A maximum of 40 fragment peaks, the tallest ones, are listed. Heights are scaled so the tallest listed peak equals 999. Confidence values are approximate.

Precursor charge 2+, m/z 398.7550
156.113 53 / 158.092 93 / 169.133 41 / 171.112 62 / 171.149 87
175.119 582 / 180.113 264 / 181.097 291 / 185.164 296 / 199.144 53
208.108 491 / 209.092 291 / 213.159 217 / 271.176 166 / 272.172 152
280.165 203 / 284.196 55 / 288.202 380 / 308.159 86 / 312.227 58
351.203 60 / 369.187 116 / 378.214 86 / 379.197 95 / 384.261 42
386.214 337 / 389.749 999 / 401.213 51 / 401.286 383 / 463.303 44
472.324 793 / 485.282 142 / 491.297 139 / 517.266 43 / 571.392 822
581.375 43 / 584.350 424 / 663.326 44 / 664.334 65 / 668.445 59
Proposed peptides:
#1 QPVAIIR (very likely)
Formula: C36H65N11O9 | Theoretical neutral mass: 795.4967 Da | Explained intensity: 65% | Precursor neutral mass: 795.495 Da | Stretches of unproven order: none
Labelled peaks:
y1-NH3 158.092
int(VA) 171.112
y1 175.119
b2-H2O 208.108
b2-NH3 209.092
y2-NH3 271.176
int(VAI) 284.196
y2 288.202
b3-NH3 308.159
b4-H2O 378.214
b4-NH3 379.197
y3-NH3 384.261
precursor-H2O++ 389.749
y3 401.286
y4 472.324
b5-H2O 491.297
y5 571.392
y6 668.445
Likely interfering peptide: LVVVPGGR/2 at m/z 398.76, with b2 213.159, b3 312.227, y4 386.214, y5 485.282, y6 584.350

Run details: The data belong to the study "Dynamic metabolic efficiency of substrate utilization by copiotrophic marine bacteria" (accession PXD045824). Species in the dataset: Alteromonas macleodii and Ruegeria pomeroyi DSS-3. Protease for the digest: trypsin. The peptides were measured on Orbitrap Fusion.